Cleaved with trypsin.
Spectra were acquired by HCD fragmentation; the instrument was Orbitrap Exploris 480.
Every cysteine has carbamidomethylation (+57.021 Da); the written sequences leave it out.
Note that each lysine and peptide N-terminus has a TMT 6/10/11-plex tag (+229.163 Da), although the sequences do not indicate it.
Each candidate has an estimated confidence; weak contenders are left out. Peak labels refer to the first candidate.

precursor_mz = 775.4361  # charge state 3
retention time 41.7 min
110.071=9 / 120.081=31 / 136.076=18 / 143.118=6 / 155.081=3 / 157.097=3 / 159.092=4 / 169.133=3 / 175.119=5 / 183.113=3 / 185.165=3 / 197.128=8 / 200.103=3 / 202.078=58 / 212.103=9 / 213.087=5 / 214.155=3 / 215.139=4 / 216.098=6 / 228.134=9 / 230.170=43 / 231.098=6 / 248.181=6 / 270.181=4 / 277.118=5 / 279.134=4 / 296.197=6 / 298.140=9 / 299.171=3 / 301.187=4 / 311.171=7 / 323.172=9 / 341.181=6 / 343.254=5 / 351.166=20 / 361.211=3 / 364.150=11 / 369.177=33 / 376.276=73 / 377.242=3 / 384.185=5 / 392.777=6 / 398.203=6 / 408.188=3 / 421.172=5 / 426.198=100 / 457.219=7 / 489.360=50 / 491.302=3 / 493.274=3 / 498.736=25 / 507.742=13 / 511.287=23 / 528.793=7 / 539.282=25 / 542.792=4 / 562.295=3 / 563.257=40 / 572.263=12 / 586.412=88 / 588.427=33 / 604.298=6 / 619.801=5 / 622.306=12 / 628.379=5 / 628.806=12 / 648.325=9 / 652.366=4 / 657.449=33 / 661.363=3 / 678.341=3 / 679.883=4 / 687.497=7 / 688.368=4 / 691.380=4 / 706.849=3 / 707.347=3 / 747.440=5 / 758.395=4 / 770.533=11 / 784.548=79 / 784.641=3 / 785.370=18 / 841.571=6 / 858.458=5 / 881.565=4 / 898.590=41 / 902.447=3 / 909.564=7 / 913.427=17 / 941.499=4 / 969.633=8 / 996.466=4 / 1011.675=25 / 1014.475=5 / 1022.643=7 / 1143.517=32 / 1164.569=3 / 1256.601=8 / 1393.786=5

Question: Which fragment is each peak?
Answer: 376.28: y1, 489.36: y2, 586.41: y3, 657.45: y4, 770.53: y5, 841.57: y6, 969.63: y8, 361.21: b1, 622.31: b4, 785.37: b5, 913.43: b6, 1014.48: b7, 1143.52: b8, 1256.60: b9, 604.30: b4-H2O, 996.47: b7-H2O, 200.10: int. GAA, 228.13: int. VGA, 270.18: int. IVG, 299.17: int. VGAA, 136.08: immonium Y, 230.17: intact tag

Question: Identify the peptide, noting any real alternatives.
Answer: MSSSYQTEIVGAALAPLK, good, 95%

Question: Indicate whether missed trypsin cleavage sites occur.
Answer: No site was missed.

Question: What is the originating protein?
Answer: TonB-dependent siderophore receptor (EU348_12360, A0A411DNI3, Chryseobacterium indologenes), residues 314 to 331.

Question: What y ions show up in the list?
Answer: y1, y2, y3, y4, y5, y6 and y8.